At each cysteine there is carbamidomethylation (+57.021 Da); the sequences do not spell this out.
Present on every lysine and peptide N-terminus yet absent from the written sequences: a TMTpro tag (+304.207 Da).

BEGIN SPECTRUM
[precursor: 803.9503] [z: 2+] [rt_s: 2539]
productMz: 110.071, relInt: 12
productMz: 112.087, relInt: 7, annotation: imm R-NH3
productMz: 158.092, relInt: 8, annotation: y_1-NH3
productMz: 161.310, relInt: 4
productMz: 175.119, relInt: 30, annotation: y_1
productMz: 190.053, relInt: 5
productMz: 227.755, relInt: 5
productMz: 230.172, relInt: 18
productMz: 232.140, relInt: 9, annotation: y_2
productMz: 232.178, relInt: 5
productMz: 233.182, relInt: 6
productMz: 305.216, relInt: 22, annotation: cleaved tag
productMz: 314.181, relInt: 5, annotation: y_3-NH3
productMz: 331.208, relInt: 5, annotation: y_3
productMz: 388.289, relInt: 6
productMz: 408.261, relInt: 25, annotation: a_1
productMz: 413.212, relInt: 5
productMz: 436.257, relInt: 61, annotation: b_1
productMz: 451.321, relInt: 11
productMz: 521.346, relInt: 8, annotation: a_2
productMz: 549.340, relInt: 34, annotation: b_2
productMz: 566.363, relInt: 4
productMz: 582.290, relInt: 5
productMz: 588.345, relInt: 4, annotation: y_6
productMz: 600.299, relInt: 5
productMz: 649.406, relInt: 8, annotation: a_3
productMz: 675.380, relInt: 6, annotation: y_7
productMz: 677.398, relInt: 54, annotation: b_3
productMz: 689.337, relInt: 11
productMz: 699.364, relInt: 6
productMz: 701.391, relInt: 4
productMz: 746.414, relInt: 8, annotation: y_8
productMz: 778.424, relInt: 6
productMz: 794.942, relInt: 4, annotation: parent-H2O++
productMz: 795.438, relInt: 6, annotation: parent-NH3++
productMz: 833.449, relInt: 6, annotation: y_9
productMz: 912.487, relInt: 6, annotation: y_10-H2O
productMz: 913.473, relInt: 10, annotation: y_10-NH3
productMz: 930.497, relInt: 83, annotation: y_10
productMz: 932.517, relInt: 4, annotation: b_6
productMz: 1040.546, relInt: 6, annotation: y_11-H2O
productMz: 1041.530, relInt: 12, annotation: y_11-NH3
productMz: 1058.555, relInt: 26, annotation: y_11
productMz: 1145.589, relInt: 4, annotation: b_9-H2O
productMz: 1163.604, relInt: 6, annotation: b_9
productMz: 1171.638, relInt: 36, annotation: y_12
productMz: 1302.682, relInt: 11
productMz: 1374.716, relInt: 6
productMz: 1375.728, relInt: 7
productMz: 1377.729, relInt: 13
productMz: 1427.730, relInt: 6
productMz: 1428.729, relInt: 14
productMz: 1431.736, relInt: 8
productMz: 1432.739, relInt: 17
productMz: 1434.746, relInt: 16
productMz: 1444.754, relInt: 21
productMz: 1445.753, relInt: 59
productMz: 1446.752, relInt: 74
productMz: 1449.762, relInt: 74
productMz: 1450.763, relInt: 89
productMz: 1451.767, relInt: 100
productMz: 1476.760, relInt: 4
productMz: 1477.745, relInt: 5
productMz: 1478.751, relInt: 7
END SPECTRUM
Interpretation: MIQPSASGSLVGR
Match probability: 0.99
Mods: only the fixed ones
Formula: C62[13C]7H120N18[15N]2O21S
Calculated mass: 1605.8833 Da
Precursor error: +1.7 ppm
Intensity explained: 44%
Bond coverage: 11 of 12
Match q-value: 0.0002
Neutral mass: 1605.886 Da
Order taken from the database: G8-S9

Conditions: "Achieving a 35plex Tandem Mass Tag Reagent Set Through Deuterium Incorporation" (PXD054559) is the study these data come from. The sample is from Homo sapiens. Sample details: material: cells. The digestion used trypsin. Ions fragmented via HCD.